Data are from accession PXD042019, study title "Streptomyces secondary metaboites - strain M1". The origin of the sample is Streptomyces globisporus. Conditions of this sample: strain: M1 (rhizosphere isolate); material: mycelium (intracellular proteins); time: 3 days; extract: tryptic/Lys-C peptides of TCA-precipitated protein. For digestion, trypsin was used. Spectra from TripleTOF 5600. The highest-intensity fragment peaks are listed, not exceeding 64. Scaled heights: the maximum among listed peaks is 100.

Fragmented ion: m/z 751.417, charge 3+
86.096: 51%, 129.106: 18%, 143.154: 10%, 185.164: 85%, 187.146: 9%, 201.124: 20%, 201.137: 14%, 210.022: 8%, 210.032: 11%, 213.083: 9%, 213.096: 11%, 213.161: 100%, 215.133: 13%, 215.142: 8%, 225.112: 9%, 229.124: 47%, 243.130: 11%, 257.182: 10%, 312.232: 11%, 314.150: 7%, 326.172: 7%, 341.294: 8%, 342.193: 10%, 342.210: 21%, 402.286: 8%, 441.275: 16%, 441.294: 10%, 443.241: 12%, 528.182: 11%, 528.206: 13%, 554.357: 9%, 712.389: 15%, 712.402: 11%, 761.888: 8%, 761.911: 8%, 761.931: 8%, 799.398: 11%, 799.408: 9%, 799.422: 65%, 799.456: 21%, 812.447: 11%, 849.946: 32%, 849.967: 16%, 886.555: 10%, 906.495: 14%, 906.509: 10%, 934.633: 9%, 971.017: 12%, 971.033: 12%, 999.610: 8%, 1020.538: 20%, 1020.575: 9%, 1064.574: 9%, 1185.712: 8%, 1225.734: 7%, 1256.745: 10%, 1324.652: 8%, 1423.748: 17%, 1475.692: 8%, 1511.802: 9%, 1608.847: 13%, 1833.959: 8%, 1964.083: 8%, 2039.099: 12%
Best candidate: LVVELTPDEADALGDALKKVVG (probable, 90%)
Modified residues: none | Explained intensity: 46% | From protein: DUF3117 domain-containing protein (D3105_24550, A0A2U8NLD4) | Protein's organism: Streptomyces globisporus | Order not fixed by the main ion series: L1-V2, P7-E9, A10-A12, L13-G14, D15-G22
Identified fragments:
- 213.161: b2
- 185.164: a2
- 799.422: y16++
- 86.096: imm(L/I)
- 849.946: y17++
- 1020.538: y20++
- 1423.748: b14
- 441.275: b4
- 906.495: y18++
- 971.017: y19++
- 312.232: b3
- 1256.745: y13
- 187.146: int(LT-CO)
- 554.357: b5
- 215.142: int(LT)
- 999.610: y10
- 1833.959: b18-NH3